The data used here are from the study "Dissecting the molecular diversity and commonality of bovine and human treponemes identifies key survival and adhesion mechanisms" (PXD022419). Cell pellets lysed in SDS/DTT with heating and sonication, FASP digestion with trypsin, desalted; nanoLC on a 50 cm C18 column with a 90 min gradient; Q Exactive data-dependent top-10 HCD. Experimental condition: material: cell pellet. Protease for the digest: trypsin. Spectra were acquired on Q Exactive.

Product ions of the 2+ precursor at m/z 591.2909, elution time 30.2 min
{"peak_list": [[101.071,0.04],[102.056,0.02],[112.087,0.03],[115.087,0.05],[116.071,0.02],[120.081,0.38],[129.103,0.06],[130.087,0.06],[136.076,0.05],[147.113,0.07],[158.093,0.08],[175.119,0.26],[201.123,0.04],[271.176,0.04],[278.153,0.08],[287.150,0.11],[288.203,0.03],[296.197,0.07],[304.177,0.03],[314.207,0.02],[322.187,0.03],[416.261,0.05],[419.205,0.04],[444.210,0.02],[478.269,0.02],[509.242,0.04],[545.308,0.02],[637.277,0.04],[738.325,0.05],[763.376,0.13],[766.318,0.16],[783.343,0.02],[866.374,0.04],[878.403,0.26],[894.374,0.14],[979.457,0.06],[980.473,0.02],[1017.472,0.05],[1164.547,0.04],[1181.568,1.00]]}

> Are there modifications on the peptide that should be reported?
No, there is none to report.

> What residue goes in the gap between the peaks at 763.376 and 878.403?
The step is 115.027; aspartate (D) has residue mass 115.027 and matches it.

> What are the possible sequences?
FRDSMEQIR
Reliability: high

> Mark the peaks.
y1 175.119, y2 288.203, y3 416.261, y4 545.308, y6 763.376, y7 878.403, b2 304.177, b3 419.205, b5 637.277, b6 766.318, b7 894.374, y1-17 158.093, y2-17 271.176, y8-17 1017.472, y8-17^2+ 509.242, b2-17 287.150, a6 738.325, parent 1181.568, immonium Q 101.071, immonium E 102.056, immonium R-17 112.087, immonium F 120.081